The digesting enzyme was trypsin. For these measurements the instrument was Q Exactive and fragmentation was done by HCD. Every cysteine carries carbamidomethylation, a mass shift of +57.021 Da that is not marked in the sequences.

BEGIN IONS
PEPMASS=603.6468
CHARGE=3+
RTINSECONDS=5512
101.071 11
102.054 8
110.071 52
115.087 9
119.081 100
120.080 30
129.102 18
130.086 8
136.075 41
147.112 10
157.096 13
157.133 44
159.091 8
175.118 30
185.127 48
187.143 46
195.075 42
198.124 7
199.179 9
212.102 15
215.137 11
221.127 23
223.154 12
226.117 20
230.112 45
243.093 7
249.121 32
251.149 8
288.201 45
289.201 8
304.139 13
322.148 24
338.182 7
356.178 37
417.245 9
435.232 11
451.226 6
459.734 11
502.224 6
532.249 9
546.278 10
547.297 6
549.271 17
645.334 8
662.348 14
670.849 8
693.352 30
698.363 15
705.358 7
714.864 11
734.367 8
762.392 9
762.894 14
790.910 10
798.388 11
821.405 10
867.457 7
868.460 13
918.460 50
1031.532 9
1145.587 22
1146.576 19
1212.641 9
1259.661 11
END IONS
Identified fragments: 101.071 (immonium Q), 102.054 (immonium E), 110.071 (immonium H), 120.080 (immonium F), 175.118 (y1), 212.102 (b2-H2O), 230.112 (b2), 288.201 (y2), 304.139 (internal-PSH-H2O), 322.148 (internal-PSH), 338.182 (y5-H2O++), 417.245 (y3), 435.232 (internal-PSHI), 451.226 (y7-NH3++), 459.734 (y7++), 502.224 (internal-PQFE), 546.278 (y4), 549.271 (internal-PSHIN), 693.352 (y5), 698.363 (y11++), 821.405 (y6), 918.460 (y7), 1031.532 (y8), 1145.587 (y9)
Potential peptides:
#1 TQPSHINLPQFEELR (0.99)
Monoisotopic mass: 1807.9217 Da
Precursor error: -1.7 ppm
Explained intensity: 40%
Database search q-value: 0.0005